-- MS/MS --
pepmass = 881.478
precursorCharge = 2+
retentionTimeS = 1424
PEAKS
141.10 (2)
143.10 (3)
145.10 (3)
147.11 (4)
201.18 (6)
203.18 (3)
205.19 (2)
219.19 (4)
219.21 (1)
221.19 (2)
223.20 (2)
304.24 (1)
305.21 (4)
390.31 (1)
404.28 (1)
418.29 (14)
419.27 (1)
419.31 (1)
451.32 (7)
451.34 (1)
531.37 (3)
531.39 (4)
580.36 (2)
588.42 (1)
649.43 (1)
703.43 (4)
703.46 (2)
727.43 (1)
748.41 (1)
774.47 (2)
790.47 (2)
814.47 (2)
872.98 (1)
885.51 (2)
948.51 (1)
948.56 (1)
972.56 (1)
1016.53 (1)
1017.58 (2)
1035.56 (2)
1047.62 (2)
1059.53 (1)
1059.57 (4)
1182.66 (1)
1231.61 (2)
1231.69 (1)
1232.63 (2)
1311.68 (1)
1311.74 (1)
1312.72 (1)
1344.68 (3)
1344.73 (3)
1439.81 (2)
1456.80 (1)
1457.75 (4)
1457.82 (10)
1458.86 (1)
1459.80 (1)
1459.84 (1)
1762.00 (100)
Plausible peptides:
- [iTRAQ8plex]-LLGDSSASFEK[iTRAQ8plex]	99%
PTMs: an iTRAQ 8-plex tag on the N-terminus and an iTRAQ 8-plex tag on K11
Formula: C64[13C]14H128N18[15N]2O25
Share of listed intensity explained: 64%
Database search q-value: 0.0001
Residues whose order the peaks leave open: none
Assignments:
451.32 y1
580.36 y2
727.43 y3
814.47 y4
885.51 y5
1059.57 y7
1231.61 y9
1344.68 y10
418.29 b1
531.39 b2
588.42 b3
703.43 b4
790.47 b5
948.51 b7
1035.56 b8
1311.68 b10
1017.58 b8-H2O
390.31 a1
872.98 parent-NH3 2+
1762.00 parent

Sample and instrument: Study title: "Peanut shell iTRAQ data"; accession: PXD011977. Sample species: Arachis hypogaea. Sample details: run type: fraction series; material: shell; extract: high-pH reversed-phase peptide fraction; itraq channels: mixed treatment conditions. The peptides result from digestion with trypsin. Acquired on TripleTOF 5600.